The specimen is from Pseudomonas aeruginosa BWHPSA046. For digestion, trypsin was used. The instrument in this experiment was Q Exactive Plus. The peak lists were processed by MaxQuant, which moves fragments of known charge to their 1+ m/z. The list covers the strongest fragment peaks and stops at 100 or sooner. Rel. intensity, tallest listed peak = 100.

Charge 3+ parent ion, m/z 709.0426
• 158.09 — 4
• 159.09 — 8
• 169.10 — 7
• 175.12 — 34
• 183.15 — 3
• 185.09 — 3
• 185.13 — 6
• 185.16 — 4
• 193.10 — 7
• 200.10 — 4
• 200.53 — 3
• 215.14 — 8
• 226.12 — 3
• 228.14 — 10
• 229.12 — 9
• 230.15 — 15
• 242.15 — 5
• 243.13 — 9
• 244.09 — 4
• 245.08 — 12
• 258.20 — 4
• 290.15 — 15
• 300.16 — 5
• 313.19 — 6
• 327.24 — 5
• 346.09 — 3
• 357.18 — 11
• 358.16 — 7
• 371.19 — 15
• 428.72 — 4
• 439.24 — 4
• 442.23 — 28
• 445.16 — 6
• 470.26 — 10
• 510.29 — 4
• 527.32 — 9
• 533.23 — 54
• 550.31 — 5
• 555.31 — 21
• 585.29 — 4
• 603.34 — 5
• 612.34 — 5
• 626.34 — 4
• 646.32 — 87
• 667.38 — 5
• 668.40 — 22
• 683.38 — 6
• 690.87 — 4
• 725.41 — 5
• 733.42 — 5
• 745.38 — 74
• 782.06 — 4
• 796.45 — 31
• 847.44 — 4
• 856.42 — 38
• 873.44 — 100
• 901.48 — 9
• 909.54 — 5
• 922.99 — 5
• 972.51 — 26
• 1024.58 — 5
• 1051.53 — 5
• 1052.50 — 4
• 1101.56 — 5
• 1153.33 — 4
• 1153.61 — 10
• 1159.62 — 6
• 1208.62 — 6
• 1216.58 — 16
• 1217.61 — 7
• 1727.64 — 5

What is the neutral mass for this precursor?
It comes to 2124.106 Da, via (m/z − 1.00728) × 3.

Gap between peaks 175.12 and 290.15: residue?
It works out to 115.03, which fits aspartate (D) (residue mass 115.03).

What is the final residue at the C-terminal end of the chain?
Arginine, written R.

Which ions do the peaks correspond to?
- y1, 175.12
- y2, 290.15
- y4, 533.23
- y5, 646.32
- y6, 745.38
- y7, 873.44
- y8, 972.51
- y9, 1101.56
- y10, 1216.58
- b2, 243.13
- b3, 371.19
- b4, 442.23
- b5, 555.31
- b6, 668.40
- b7, 725.41
- b8, 796.45
- b9, 909.54
- b10, 1024.58
- b11, 1153.61
- y1-NH3, 158.09
- y7-NH3, 856.42
- a2, 215.14
- a5, 527.32
- int(AI), 185.13
- int(QA), 200.10
- int(VQ), 228.14
- int(LD), 229.12
- int(LGA), 242.15
- int(NE), 244.09
- int(DE), 245.08
- int(ALD), 300.16
- int(QAI), 313.19
- int(EVQ), 357.18
- int(LDE), 358.16

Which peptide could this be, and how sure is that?
LEQAILGALDEVQVLNEDR [confident]